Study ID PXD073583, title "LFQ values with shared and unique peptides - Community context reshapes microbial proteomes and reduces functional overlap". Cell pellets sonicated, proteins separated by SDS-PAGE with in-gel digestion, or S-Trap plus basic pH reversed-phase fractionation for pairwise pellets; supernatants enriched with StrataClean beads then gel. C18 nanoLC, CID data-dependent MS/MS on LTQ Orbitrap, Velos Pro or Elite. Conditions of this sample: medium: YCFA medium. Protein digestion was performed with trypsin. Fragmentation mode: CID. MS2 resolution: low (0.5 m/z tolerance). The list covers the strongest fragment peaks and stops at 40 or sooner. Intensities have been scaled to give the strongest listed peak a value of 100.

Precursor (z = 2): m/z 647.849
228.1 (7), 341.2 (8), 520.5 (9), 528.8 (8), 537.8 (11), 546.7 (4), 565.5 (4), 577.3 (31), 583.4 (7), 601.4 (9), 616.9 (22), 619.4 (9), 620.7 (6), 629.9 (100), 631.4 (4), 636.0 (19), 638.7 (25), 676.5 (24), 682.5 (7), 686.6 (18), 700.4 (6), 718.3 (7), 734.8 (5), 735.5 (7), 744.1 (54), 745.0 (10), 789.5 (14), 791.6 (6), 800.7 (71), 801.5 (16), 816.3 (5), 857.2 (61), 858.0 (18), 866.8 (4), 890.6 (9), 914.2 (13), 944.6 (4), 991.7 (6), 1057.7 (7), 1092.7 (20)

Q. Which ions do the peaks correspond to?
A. 520.5 y4 | 577.3 y5 +G | 676.5 y6 +V | 789.5 y7 +L | 890.6 y8 +T | 991.7 y9 +T | 1092.7 y10 +T | 619.4 b6 | 718.3 b7 +V | 537.8 y10-H2O²⁺ | 601.4 b6-H2O | 700.4 b7-H2O | 638.7 precursor-H2O²⁺

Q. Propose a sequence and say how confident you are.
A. TTTTTLVGEIMK, 99%

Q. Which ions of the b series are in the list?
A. b6 and b7.